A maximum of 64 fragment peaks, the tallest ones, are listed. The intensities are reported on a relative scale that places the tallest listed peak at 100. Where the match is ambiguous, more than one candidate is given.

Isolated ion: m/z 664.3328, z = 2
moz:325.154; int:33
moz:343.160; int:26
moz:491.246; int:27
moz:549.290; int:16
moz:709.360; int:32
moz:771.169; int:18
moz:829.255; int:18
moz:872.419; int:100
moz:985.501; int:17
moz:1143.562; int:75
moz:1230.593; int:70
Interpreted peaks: b4-H2O 325.15; b4 343.16; y4 491.25; y6 709.36; y7 872.42; y8 985.50; y10 1143.56; y11 1230.59
Rank 1: PSGTIYAFTNEK (99%)
Mods: none
Calculated monoisotopic mass: 1326.6456 Da
Mass error: +4.1 ppm
Explained intensity: 88%
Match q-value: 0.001
Precursor neutral mass: 1326.651 Da
Order not shown by the fragments: G3-T4, A7-F8, T9-K12

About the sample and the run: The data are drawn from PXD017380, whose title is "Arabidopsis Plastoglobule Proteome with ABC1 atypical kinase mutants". Derived from Arabidopsis thaliana. The sample was digested using trypsin. Instrument = Q Exactive.